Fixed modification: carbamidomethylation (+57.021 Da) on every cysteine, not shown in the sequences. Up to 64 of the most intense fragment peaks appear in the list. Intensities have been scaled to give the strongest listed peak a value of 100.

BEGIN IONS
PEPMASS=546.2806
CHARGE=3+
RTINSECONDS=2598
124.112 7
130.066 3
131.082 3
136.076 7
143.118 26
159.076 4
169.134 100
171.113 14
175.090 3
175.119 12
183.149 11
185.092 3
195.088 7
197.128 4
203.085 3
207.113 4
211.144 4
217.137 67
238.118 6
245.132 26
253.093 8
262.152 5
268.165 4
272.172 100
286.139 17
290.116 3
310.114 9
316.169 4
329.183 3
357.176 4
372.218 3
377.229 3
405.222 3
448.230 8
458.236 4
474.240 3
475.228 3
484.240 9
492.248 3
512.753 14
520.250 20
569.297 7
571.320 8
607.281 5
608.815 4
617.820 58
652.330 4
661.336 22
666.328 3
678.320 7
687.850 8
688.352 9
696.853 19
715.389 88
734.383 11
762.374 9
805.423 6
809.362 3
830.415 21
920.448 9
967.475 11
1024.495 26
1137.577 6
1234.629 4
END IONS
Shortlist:
1. LMASPLGHDPAVWSR | near certain, 99%
Formula: C73H113N21O20S
Error: +0.5 ppm
Backbone bonds with an ion: 12 of 14
Organism: Frankia alni
Neutral mass: 1635.820 Da
Order not shown by the fragments: P10-V12
Ions assigned: {"int. AS-CO": 131.08, "int. LG-CO": 143.12, "int. AS": 159.08, "int. LG": 171.11, "int. MA-CO": 175.09, "y1": 175.12, "int. PL-CO": 183.15, "int. SP": 185.09, "int. GH": 195.09, "int. MA": 203.09, "int. PL": 211.14, "a2": 217.14, "b2": 245.13, "int. HD": 253.09, "y2": 262.15, "int. PLG": 268.17, "int. MAS": 290.12, "int. GHD": 310.11, "b3": 316.17, "int. PLGH": 405.22, "y3": 448.23, "y8^2+": 484.24, "y9^2+": 512.75, "int. PLGHD": 520.25, "y10^2+": 569.30, "y11-H2O^2+": 608.82, "y11^2+": 617.82, "y12-H2O^2+": 652.33, "y12^2+": 661.34, "y13-H2O^2+": 687.85, "y13-H2O^2+ isotope": 688.35, "y13^2+": 696.85, "y6": 715.39, "y14^2+": 762.37, "y7": 830.42, "y8": 967.48, "y9": 1024.50, "y10": 1137.58, "y11": 1234.63}

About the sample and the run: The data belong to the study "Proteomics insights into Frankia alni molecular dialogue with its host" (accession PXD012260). Material from Frankia alni ACN14a was analysed. Recorded for this sample: strain: ACN14a. The protein sample was treated with trypsin for digestion. Instrument of acquisition: Q Exactive.